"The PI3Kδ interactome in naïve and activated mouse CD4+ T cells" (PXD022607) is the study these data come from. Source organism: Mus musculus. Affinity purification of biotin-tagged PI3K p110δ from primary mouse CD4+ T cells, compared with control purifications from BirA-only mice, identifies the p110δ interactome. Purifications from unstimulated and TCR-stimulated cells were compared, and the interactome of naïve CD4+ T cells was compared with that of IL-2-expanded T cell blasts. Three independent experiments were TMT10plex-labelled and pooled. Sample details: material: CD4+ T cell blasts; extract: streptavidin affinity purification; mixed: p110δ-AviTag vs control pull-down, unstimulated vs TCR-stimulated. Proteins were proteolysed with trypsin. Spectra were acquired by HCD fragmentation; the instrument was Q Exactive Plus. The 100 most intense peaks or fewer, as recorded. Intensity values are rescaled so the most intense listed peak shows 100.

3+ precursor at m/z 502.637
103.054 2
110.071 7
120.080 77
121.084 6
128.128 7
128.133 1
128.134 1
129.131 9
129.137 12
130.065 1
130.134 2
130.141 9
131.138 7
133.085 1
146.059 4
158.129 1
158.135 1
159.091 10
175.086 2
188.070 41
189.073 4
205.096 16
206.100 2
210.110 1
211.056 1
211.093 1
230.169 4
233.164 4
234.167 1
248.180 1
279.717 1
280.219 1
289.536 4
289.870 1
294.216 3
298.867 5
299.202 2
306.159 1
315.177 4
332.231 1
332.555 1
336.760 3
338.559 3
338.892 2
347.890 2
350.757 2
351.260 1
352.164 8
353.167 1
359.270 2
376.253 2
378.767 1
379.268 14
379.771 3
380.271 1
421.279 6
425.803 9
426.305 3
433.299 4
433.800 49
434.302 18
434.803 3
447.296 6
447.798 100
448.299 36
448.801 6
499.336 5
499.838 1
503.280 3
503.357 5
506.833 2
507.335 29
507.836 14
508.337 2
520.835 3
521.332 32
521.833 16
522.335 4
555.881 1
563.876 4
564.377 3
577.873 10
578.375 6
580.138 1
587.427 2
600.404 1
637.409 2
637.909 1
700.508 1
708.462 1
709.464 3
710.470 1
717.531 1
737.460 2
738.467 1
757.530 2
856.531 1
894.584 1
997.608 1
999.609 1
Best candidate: (+229.16)-K(+229.16)IGHFLFW (prob. 0.99)
Chemical formula: C71[13C]8H114N14[15N]2O13
Intensity explained: 59%
Backbone bonds with an ion: 7 of 7
Order not shown by the fragments: none
Identified fragments: 110.07 is Imm-H, 120.08 is Imm-F, 121.08 is Imm-F isotope, 128.13 is tag reporter, 128.13 is tag reporter, 128.13 is tag reporter, 129.13 is tag reporter, 129.14 is tag reporter, 130.13 is tag reporter, 130.14 is tag reporter, 131.14 is tag reporter, 159.09 is Imm-W, 205.10 is y1, 206.10 is y1 isotope, 230.17 is whole tag, 294.22 is b1^2+, 350.76 is b2^2+, 351.26 is b2^2+ isotope, 352.16 is y2, 353.17 is y2 isotope, 379.27 is b3^2+, 379.77 is b3^2+ isotope, 380.27 is b3^2+ 2nd isotope, 447.80 is b4^2+, 448.30 is b4^2+ isotope, 448.80 is b4^2+ 2nd isotope, 521.33 is b5^2+, 521.83 is b5^2+ isotope, 522.34 is b5^2+ 2nd isotope, 577.87 is b6^2+, 578.38 is b6^2+ isotope, 587.43 is b1, 700.51 is b2, 757.53 is b3, 894.58 is b4